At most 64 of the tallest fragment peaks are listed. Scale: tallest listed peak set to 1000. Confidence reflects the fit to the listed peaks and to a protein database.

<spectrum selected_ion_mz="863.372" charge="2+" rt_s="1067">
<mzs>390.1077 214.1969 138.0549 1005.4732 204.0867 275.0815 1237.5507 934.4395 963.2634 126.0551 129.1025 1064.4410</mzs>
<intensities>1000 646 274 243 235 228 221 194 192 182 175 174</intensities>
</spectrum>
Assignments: 934.44 y7; 1005.47 y8 +A; 1237.55 y10 +TM; 275.08 b2 +C(+57.02)N; 390.11 b3 +D; 129.10 y1-H2O
Peptide: C(+57.02)NDVTMAC(+57.02)KQEQNK, 90%
Modifications: carbamidomethylation on C1 and carbamidomethylation on C8
Formula: C66H112N22O26S3
Share of listed intensity explained: 55%
Backbone bonds with an ion: 5 of 13
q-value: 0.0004
Residues the ladder does not order: C1-N2, T5-M6, C8-K14

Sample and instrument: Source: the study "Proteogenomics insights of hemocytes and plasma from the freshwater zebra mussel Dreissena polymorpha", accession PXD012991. The material is from Dreissena polymorpha. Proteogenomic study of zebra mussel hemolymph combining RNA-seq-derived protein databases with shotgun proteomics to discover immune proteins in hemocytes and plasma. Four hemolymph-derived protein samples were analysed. For digestion, trypsin was used. The instrument used was Q Exactive.